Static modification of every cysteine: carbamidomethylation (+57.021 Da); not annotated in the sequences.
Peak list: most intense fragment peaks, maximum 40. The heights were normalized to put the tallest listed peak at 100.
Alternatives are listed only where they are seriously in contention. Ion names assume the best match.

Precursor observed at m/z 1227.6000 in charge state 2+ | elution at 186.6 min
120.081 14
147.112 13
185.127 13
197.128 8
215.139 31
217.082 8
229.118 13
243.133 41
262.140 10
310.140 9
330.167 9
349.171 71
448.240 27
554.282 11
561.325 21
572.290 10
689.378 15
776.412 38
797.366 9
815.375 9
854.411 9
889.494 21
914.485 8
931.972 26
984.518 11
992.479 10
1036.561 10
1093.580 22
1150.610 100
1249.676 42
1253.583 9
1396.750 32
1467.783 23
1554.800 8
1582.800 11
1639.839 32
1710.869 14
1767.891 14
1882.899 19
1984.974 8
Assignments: [(147.112, "y1"), (262.140, "y2"), (349.171, "y3"), (448.240, "y4"), (561.325, "y5"), (689.378, "y6"), (776.412, "y7"), (889.494, "y8"), (1036.561, "y9"), (1093.580, "y10"), (1150.610, "y11"), (1249.676, "y12"), (1396.750, "y13"), (1467.783, "y14"), (1582.800, "y15"), (1639.839, "y16"), (1710.869, "y17"), (1767.891, "y18"), (1882.899, "y19"), (992.479, "y20²⁺"), (243.133, "b2"), (572.290, "b5"), (815.375, "b8"), (554.282, "b5-H2O"), (797.366, "b8-H2O"), (215.139, "a2"), (217.082, "int DT"), (229.118, "int ID"), (330.167, "int IDT"), (120.081, "immonium F")]
Top hit: EIIDTN[Deamidated]GAGDAFVGGFLSQLVSDK (almost certain)
Elemental formula: C108H168N26O39 | Theoretical neutral mass: 2453.1962 Da | Precursor mass error: -4.4 ppm | Cleavages seen: 21 of 23 | Source protein: Adenosine kinase (ADK, P55263) | Protein's organism: Homo sapiens | Order not fixed by the main ion series: E1-I2, I3-D4

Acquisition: In terms of species, the sample is from Homo sapiens. The sample: material: cells. The digesting enzyme was trypsin. The data were collected using HCD fragmentation.